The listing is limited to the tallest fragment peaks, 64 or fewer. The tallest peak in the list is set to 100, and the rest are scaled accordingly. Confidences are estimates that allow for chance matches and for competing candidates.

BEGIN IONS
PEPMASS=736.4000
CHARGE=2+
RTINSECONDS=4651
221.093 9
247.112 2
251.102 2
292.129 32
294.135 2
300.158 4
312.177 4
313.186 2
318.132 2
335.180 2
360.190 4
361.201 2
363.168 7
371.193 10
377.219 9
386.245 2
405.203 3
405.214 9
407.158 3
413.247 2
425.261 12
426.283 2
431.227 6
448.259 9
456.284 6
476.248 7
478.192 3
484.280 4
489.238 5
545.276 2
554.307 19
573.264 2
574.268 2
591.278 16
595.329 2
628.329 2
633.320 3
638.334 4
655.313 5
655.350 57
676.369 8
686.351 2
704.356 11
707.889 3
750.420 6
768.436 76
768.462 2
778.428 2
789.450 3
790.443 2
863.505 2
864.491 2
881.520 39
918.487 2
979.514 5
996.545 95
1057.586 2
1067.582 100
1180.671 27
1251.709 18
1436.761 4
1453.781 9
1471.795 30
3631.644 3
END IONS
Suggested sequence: GYALADILTELHR
Confidence: 0.99
Modified residues: none; Theoretical neutral mass: 1470.7831 Da; Error: +1.6 ppm; Matched intensity: 85%; Backbone bonds with an ion: 11 of 12; Order taken from the database: H12-R13
Labelled peaks: 1067.582 = y9, 996.545 = y8, 768.436 = y6, 655.350 = y5, 881.520 = y7, 292.129 = b3, 1471.795 = precursor, 1180.671 = y10, 554.307 = y4, 1251.709 = y11, 591.278 = b6, 425.261 = y3, 704.356 = b7, 371.193 = int. ALAD, 377.219 = a4, 221.093 = b2, 448.259 = a5, 405.214 = b4, 676.369 = a7, 476.248 = b5, 750.420 = y6-H2O, 979.514 = y8-NH3, 312.177 = y2, 638.334 = y5-NH3, 707.889 = y12++, 686.351 = b7-H2O, 863.505 = y7-H2O, 918.487 = b9, 573.264 = b6-H2O, 864.491 = y7-NH3

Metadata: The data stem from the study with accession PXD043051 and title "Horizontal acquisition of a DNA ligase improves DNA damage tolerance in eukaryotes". Sample from Adineta vaga. Recorded for this sample: material: whole animal soluble protein extract. Peptides were generated by digestion with trypsin. Measured on timsTOF Pro.